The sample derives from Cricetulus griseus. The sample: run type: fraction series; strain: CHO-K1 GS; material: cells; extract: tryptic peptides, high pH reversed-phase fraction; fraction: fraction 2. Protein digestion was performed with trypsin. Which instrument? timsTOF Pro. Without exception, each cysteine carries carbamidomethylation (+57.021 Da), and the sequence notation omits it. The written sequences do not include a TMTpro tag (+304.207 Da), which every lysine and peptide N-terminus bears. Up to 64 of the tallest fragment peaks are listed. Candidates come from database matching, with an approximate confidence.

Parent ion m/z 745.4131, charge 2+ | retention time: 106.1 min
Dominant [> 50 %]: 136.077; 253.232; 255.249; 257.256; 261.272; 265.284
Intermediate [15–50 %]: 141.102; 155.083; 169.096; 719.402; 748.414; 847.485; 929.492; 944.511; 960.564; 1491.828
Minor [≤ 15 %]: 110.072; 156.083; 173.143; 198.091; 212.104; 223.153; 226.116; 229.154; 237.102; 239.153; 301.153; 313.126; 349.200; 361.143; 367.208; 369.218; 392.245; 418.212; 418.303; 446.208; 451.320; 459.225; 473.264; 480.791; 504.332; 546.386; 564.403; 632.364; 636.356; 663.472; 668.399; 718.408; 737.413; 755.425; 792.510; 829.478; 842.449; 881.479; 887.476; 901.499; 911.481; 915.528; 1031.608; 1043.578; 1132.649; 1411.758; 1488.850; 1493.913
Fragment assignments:
301.153	y3
459.225	y5
418.303	b1
748.414	b4
847.485	b5
960.564	b6
1031.608	b7
1132.649	b8
829.478	b5-18
Top hit: LQSDVLATGPAN
Conf.: 0.75
Could also be: something unlisted (confidence 0.25)
Precursor neutral mass: 1488.812 Da